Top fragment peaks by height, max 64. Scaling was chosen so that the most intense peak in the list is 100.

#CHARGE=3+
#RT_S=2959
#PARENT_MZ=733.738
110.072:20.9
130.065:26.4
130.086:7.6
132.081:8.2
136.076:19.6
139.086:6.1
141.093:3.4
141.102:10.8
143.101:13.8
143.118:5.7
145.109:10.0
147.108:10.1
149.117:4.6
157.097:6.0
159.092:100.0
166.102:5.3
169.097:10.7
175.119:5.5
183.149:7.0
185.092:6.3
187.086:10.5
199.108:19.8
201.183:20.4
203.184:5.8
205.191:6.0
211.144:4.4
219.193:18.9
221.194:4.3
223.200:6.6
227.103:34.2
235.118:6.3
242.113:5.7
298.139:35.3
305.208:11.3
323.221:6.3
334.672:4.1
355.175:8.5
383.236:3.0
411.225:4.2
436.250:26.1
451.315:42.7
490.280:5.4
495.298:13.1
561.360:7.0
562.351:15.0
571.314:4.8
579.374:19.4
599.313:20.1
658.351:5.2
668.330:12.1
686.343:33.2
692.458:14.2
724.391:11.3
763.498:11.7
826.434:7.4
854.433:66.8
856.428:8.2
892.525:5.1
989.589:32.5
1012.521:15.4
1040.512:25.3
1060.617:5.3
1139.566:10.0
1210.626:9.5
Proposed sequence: [iTRAQ8plex]-M[Oxidation]YAPAWVAPEALQK[iTRAQ8plex]
Estimated confidence: fairly high, 95%
PTMs: an iTRAQ 8-plex tag on the N-terminus, oxidation on M1 and an iTRAQ 8-plex tag on K14
Elemental formula: C88[13C]14H159N23[15N]2O26S
Monoisotopic mass: 2198.2019 Da
Matched intensity: 65%
Backbone bonds with an ion: 10 of 13
Matched peaks:
451.32: y1+
579.37: y2+
692.46: y3+
763.50: y4+
892.53: y5+
989.59: y6+
495.30: y6++
1060.62: y7+
686.34: b3+
854.43: b5+
1040.51: b6+
1139.57: b7+
1210.63: b8+
561.36: y2-H2O+
562.35: y2-NH3+
668.33: b3-H2O+
658.35: a3+
826.43: a5+
1012.52: a6+
141.10: internal-AP-CO
169.10: internal-AP
199.11: internal-PE-CO
227.10: internal-PE
298.14: internal-APE
355.18: internal-PAW
136.08: Imm-Y
159.09: Imm-W
305.21: intact tag

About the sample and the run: The digest was prepared with trypsin. The mass spectrometer used for acquisition was Q Exactive.